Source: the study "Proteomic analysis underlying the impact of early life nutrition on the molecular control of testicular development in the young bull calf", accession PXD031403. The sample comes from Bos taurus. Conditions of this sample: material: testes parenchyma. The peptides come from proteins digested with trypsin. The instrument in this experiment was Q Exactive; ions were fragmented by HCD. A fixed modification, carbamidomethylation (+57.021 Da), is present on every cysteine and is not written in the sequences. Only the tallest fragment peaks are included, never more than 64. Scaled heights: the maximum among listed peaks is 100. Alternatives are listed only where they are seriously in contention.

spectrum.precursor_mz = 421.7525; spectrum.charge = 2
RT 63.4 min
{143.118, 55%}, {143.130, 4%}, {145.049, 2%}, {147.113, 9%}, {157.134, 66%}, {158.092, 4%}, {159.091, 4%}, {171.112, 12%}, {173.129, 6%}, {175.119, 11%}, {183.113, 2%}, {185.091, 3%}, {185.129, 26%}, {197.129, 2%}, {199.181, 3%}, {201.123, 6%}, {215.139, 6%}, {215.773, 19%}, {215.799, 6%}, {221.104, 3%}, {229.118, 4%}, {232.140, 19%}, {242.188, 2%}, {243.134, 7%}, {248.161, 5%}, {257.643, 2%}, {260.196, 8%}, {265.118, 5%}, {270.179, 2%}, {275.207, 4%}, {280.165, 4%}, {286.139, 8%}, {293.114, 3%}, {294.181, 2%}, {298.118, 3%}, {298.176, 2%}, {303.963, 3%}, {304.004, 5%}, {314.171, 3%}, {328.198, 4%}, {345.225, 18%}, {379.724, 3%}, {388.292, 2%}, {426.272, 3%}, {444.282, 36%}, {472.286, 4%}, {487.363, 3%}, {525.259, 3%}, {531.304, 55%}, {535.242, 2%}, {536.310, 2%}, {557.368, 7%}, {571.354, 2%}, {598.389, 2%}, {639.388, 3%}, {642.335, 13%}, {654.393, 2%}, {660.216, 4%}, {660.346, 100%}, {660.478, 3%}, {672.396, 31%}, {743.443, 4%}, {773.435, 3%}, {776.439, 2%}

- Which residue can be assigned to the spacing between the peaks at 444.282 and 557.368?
  gap=113.086; residue=leucine or isoleucine (L/I); residue mass=113.084

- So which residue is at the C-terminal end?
  Lysine (K)

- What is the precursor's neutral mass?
  Applying (m/z − 1.00728) × 2 yields 841.490 Da.

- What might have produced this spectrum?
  {"GLDIPSIK": "99%"}

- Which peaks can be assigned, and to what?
  143.118: a2; 147.113: y1; 171.112: b2; 242.188: y2-H2O; 260.196: y2; 270.179: y5-H2O++; 280.165: int(IPS-H2O); 286.139: b3; 298.176: int(IPS); 426.272: y4-H2O; 444.282: y4; 557.368: y5; 672.396: y6

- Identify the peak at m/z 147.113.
  m/z 147.113 is y1: the last residue (K), charge 1+.

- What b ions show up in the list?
  b2 and b3.